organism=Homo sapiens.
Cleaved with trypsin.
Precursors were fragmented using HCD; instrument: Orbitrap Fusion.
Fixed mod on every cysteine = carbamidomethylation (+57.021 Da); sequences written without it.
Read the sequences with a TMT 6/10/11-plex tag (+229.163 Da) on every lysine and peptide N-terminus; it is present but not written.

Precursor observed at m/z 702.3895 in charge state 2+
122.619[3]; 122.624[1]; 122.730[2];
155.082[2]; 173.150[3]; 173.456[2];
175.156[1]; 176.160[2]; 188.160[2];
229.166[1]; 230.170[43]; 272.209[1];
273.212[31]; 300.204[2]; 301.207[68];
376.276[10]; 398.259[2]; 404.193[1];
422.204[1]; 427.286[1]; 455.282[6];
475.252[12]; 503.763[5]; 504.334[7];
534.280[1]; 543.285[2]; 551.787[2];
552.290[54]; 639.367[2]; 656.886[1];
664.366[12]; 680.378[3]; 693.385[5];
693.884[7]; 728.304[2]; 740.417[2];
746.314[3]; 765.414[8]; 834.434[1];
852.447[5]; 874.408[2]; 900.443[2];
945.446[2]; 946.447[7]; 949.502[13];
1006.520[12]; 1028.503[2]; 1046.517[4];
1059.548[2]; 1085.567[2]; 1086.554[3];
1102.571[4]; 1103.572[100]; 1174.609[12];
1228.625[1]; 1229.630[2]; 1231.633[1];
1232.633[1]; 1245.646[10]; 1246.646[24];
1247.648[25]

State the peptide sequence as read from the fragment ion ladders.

The precursor, m/z 702.3895 with charge state 2+, has neutral mass 1402.764 Da.

Starting from water plus a proton (19.018), the y series reads from the C-terminus:
y1 376.276: +357.258 = K(+229.16)
y2 504.334: +128.058 = Q
y3 664.366: +160.032 = C(+57.02)
y4 765.414: +101.048 = T
y5 852.447: +87.033 = S
y6 949.502: +97.055 = P
y7 1006.520: +57.018 = G
y8 1103.572: +97.052 = P
Step from the final y ion to the whole peptide (MH+): 300.20 = A with the terminal +229.16

Series: b; read from: N-terminus; start: a proton (1.007):
b1 301.207: +300.200 = A with the terminal +229.16
b2 398.259: +97.052 = P
b3 455.282: +57.023 = G
b5 639.367: +184.085 = a gap that fits P + S (order open)
b6 740.417: +101.050 = T
b7 900.443: +160.026 = C(+57.02)
b8 1028.503: +128.060 = Q
MH+ less water exceeds the last b ion by 357.26, corresponding to K(+229.16)

The peptide in the match is APGPSTCQK, at 1402.764 Da by calculation.

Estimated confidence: confident
Assignments: 376.28 y1, 504.33 y2, 664.37 y3, 765.41 y4, 852.45 y5, 949.50 y6, 475.25 y6^2, 1006.52 y7, 503.76 y7^2, 1103.57 y8, 552.29 y8^2, 301.21 b1, 398.26 b2, 455.28 b3, 639.37 b5, 740.42 b6, 900.44 b7, 1028.50 b8, 834.43 y5-18, 1085.57 y8-18, 1086.55 y8-17, 543.29 y8-18^2, 273.21 a1, 427.29 a3, 693.39 p-18^2, 155.08 internal-PG, 230.17 whole tag, 693.88 p-18^2 iso1